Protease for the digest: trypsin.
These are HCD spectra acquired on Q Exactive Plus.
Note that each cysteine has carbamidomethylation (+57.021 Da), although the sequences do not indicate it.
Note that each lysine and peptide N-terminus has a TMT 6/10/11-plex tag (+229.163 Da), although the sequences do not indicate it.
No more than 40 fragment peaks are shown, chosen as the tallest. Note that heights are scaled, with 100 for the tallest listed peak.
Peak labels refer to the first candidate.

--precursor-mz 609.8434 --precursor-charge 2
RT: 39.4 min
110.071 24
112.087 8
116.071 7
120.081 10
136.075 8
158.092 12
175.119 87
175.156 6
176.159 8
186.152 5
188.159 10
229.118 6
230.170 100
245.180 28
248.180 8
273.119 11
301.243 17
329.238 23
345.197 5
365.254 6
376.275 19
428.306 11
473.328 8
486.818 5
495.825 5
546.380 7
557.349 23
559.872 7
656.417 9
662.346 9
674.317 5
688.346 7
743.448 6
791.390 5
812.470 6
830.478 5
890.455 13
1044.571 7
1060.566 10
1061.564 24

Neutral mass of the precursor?
The expression (m/z − 1.00728) × 2 evaluates to 1217.672 Da.

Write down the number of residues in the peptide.
Peptide length = 9 residues.

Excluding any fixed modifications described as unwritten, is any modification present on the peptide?
Negative.

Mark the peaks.
  175.119 y1
  662.346 y6
  791.390 y7
  890.455 y8
  329.238 b1
  428.306 b2
  557.349 b3
  656.417 b4
  743.448 b5
  830.478 b6
  1044.571 b8
  158.092 y1-NH3
  273.119 y2-NH3
  812.470 b6-H2O
  301.243 a1
  229.118 internal VE
  112.087 imm. R-NH3
  230.170 whole tag

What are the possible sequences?
VVEVSSVDR (prob. 99%)